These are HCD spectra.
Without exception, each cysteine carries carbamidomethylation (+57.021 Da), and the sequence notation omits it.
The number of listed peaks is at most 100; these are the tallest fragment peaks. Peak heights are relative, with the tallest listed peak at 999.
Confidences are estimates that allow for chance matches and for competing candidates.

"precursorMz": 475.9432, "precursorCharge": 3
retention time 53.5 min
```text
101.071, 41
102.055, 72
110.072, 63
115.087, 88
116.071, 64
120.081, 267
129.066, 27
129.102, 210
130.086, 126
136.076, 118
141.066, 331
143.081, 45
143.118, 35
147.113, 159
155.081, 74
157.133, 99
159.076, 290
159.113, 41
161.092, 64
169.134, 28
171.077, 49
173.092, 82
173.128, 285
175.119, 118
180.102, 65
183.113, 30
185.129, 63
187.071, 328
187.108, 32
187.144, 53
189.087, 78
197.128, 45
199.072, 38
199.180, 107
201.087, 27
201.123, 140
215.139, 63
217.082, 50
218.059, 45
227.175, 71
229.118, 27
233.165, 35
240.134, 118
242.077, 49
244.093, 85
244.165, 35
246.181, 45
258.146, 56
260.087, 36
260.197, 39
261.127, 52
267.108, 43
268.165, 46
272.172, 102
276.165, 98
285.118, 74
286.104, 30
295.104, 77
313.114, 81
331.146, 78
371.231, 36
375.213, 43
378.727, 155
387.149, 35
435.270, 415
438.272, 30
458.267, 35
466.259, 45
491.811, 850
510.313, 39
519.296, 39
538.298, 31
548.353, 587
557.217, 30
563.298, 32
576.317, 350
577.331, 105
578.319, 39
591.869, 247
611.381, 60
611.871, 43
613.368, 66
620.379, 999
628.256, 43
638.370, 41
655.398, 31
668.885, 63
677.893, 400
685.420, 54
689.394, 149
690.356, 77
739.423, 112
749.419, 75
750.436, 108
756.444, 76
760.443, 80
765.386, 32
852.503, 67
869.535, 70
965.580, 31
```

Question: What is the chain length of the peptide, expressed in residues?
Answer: Number of residues: 13.

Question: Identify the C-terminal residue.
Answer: R, arginine.

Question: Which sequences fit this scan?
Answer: AN[Deamidated]GSLLLTQVRPR
ID confidence: confident

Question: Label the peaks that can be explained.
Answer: imm(Q) at 101.07; a(2) at 159.08; int(SL-CO) at 173.13; y(1) at 175.12; int(SL-H2O) at 183.11; b(2) at 187.07; int(LT-CO) at 187.14; int(LT-H2O) at 197.13; int(LL-CO) at 199.18; int(SL) at 201.12; int(LT) at 215.14; int(LL) at 227.18; int(GSL-H2O) at 240.13; int(N[Deamidated]GS-H2O) at 242.08; b(3) at 244.09; int(GSL) at 258.15; int(N[Deamidated]GS) at 260.09; y(2) at 272.17; b(4)-H2O at 313.11; int(GSLL) at 371.23; y(6) 2+ at 378.73; y(7) 2+ at 435.27; y(8) 2+ at 491.81; y(4)-NH3 at 510.31; y(9) 2+ at 548.35; y(10) 2+ at 591.87; y(11)-H2O 2+ at 611.38; y(11)-NH3 2+ at 611.87; y(11) 2+ at 620.38; y(5)-NH3 at 638.37; y(5) at 655.40; y(12)-H2O 2+ at 668.89; y(12) 2+ at 677.89; y(6)-NH3 at 739.42; y(6) at 756.44; y(7)-NH3 at 852.50; y(7) at 869.54; y(8)-NH3 at 965.58

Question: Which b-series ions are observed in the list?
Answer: b2 and b3.

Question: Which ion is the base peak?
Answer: Assignment for m/z 620.379: y(11) 2+, i.e. the last 11 residues (GSLLLTQVRPR), charge 2+.

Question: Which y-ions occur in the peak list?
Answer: y1, y2, y5, y6, y7, y8, y9, y10, y11 and y12.

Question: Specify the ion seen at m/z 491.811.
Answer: m/z 491.811 corresponds to y(8) 2+, i.e. the last 8 residues (LLTQVRPR), charge 2+.